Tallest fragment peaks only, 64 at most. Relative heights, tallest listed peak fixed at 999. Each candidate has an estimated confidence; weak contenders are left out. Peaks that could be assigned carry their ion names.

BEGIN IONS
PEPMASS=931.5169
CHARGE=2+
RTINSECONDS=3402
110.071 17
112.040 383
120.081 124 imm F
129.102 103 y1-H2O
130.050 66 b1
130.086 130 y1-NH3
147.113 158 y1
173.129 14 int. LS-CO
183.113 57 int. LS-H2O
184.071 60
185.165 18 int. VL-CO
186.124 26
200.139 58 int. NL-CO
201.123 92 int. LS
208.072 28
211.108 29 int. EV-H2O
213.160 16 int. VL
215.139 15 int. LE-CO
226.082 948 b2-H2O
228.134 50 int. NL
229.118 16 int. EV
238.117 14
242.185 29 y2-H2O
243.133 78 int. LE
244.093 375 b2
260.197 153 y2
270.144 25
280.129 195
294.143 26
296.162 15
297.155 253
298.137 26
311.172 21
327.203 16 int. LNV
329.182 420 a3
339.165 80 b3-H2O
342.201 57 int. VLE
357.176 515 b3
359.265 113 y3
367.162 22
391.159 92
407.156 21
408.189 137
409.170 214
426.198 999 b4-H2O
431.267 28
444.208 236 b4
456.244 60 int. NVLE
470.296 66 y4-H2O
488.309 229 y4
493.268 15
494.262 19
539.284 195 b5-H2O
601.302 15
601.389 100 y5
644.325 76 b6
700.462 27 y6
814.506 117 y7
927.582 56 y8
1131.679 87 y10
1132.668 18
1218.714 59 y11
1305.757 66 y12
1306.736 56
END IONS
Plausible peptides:
1. [Acetyl]-SNLSLSSGFLNVLEVLK - 99%
Mods: acetylation on the N-terminus | Theoretical neutral mass: 1861.0197 Da | Share of listed intensity explained: 78% | Bonds covered: 15 of 16 | Taxon: Homo sapiens | Measured neutral mass: 1861.019 Da

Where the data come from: Sample: Homo sapiens. Ion dissociation was performed by HCD.